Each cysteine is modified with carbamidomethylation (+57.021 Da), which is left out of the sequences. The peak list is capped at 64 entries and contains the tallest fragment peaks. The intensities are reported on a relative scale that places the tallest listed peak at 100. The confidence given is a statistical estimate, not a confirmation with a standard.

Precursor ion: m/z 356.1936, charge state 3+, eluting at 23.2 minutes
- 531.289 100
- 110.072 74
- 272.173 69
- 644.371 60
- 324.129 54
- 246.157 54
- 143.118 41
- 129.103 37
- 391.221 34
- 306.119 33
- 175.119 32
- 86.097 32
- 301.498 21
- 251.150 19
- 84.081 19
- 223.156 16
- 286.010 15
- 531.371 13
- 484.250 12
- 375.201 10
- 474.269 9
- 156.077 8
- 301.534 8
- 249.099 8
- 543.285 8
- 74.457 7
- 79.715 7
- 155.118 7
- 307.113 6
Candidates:
* VGEHLGVEAR | confident, 98%
Modified residues: none
Precursor mass error: +2.1 ppm
Explained intensity: 71%
Backbone bonds with an ion: 8 of 9
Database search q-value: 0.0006
Measured neutral mass: 1065.559 Da
Order taken from the database: G2-E3
Peaks accounted for:
- 531.289 100 y5
- 110.072 74 H immonium
- 272.173 69 none
- 644.371 60 y6
- 324.129 54 internal GEH
- 246.157 54 y2
- 143.118 41 none
- 129.103 37 a2
- 391.221 34 y7^2+
- 306.119 33 internal GEH-18
- 175.119 32 y1
- 86.097 32 L/I immonium
- 301.498 21 none
- 251.150 19 internal HL
- 84.081 19 none
- 223.156 16 internal HL-28
- 286.010 15 none
- 531.371 13 none
- 484.250 12 y9^2+
- 375.201 10 y3
- 474.269 9 y4
- 156.077 8 none
- 301.534 8 none
- 249.099 8 none
- 543.285 8 none
- 74.457 7 none
- 79.715 7 none
- 155.118 7 none
- 307.113 6 none

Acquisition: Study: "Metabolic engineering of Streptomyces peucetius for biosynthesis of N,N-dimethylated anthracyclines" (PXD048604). Biological source: Streptomyces peucetius subsp. caesius. Proteins were digested with trypsin. Data were collected with HCD fragmentation on Q Exactive HF.